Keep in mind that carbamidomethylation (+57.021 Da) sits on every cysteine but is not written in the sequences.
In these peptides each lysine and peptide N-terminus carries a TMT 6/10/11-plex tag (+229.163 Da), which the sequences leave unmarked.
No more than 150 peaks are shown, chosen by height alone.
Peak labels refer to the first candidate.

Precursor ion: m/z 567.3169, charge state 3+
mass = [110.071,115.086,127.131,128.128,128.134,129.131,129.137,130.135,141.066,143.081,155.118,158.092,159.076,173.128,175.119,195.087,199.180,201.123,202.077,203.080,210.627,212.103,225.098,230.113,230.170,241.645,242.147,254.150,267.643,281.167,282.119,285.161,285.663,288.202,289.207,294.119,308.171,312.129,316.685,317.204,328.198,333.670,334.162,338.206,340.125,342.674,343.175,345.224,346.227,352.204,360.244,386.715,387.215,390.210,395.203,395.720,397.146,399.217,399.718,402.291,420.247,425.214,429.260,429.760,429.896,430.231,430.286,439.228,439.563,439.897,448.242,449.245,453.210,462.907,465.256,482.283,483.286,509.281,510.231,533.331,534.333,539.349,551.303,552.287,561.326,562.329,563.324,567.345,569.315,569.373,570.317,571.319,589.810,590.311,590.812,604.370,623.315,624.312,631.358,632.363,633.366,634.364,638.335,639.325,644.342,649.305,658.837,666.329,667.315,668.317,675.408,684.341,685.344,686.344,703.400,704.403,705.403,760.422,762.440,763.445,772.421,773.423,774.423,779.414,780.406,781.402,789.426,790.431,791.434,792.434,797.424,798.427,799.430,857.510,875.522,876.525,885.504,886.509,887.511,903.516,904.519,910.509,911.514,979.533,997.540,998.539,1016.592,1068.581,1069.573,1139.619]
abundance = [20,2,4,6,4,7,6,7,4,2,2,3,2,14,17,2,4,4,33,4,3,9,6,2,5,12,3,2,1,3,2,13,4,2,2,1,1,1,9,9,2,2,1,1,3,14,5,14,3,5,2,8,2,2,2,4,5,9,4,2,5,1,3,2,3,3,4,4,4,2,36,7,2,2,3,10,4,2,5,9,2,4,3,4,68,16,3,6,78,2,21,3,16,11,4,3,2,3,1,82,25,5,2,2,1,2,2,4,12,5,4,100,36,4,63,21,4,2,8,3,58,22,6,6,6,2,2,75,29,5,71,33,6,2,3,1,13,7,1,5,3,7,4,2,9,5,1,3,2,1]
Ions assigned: 110.071 -> H immonium, 115.086 -> internal AA-CO, 127.131 -> tag reporter, 128.128 -> tag reporter, 128.134 -> tag reporter, 129.131 -> tag reporter, 129.137 -> tag reporter, 130.135 -> tag reporter, 141.066 -> internal AS-H2O, 143.081 -> internal AA, 158.092 -> y1-NH3, 159.076 -> internal AS, 173.128 -> internal SI-CO, 175.119 -> y1, 195.087 -> internal HG, 201.123 -> internal SI, 212.103 -> internal AAS-H2O, 225.098 -> internal SH, 230.113 -> internal AAS, 230.170 -> intact tag, 241.645 -> y4++, 242.147 -> y4++ 13C, 282.119 -> internal SHG, 285.161 -> y5++, 285.663 -> y5++ 13C, 288.202 -> y2, 308.171 -> internal HGI, 317.204 -> b1, 328.198 -> y3-NH3, 333.670 -> y6-H2O++, 334.162 -> y6-NH3++, 340.125 -> internal N(deam)SH, 342.674 -> y6++, 343.175 -> y6++ 13C, 345.224 -> y3, 346.227 -> y3 13C, 390.210 -> y7-H2O++, 395.203 -> internal SHGI, 397.146 -> internal N(deam)SHG, 399.217 -> y7++, 399.718 -> y7++ 13C, 420.247 -> a2, 430.231 -> b2-H2O, 448.242 -> b2, 449.245 -> b2 13C, 453.210 -> internal LN(deam)SH, 465.256 -> y4-NH3, 482.283 -> y4, 483.286 -> y4 13C, 533.331 -> a3, 534.333 -> a3 13C, 551.303 -> y5-H2O, 552.287 -> y5-NH3, 561.326 -> b3, 562.329 -> b3 13C, 569.315 -> y5, 570.317 -> y5 13C, 571.319 -> y5 13C2, 604.370 -> a4, 632.363 -> b4, 633.366 -> b4 13C, 634.364 -> b4 13C2, 666.329 -> y6-H2O, 667.315 -> y6-NH3, 668.317 -> y6-NH3 13C, 675.408 -> a5, 684.341 -> y6, 685.344 -> y6 13C, 686.344 -> y6 13C2, 703.400 -> b5, 704.403 -> b5 13C, 705.403 -> b5 13C2, 762.440 -> a6, 763.445 -> a6 13C, 772.421 -> b6-H2O, 773.423 -> b6-H2O 13C, 774.423 -> b6-H2O 13C2, 779.414 -> y7-H2O, 780.406 -> y7-NH3, 781.402 -> y7-NH3 13C, 790.431 -> b6, 791.434 -> b6 13C, 792.434 -> b6 13C2, 797.424 -> y7, 798.427 -> y7 13C, 799.430 -> y7 13C2, 875.522 -> a7, 876.525 -> a7 13C, 885.504 -> b7-H2O, 886.509 -> b7-H2O 13C, 887.511 -> b7-H2O 13C2, 903.516 -> b7, 904.519 -> b7 13C, 910.509 -> y8, 911.514 -> y8 13C, 979.533 -> y9-H2O, 997.540 -> y9, 998.539 -> y9 13C, 1016.592 -> b8, 1068.581 -> y10, 1139.619 -> y11
Possible identities:
* SMIAASILN(deam)SHGIR - very strong, 99%
Mods: deamidation on N9; Theoretical neutral mass: 1698.9290 Da; Precursor mass error: -0.1 ppm; Cleavages seen: 13 of 13

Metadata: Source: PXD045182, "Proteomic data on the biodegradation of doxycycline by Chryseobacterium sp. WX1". Taxonomy: Chryseobacterium sp. P567. The sample: strain: WX1; material: cells; time: 24 h; medium: doxycycline degradation medium. Digestion of the proteins employed trypsin. The instrument in this experiment was Orbitrap Exploris 480; ions were fragmented by HCD.